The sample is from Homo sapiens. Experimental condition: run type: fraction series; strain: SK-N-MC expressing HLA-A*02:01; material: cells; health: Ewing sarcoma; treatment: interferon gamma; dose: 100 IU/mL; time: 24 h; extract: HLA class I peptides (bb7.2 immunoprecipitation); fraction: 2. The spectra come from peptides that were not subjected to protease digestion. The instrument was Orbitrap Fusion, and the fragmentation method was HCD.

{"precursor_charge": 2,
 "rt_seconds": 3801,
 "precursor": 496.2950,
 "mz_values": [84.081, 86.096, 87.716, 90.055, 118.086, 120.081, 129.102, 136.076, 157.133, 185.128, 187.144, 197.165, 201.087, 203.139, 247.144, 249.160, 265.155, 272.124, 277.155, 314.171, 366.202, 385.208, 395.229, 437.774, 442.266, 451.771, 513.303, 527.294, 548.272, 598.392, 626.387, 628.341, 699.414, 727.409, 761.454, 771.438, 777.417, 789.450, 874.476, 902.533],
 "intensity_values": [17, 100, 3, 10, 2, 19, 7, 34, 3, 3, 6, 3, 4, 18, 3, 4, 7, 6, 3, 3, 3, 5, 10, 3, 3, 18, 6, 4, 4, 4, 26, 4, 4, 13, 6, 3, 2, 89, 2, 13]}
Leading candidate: KLAEALYIA - 0.99
Modifications: none
Chemical formula: C47H78N10O13
Calculated mass: 990.5750 Da
Backbone bonds with an ion: 5 of 8
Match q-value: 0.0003
Observed mass: 990.575 Da
Residues whose order the peaks leave open: K1-E4
Peak annotations: 90.055 = y1, 203.139 = y2, 366.202 = y3, 442.266 = b4, 513.303 = b5, 626.387 = b6, 789.450 = b7, 395.229 = b7(2+), 902.533 = b8, 451.771 = b8(2+), 185.128 = y2-H2O, 771.438 = b7-H2O, 598.392 = a6, 761.454 = a7, 201.087 = internal AE, 249.160 = internal LY-CO, 272.124 = internal AEA, 277.155 = internal LY, 314.171 = internal LAE, 385.208 = internal LAEA, 84.081 = immonium K-NH3, 86.096 = immonium L/I, 136.076 = immonium Y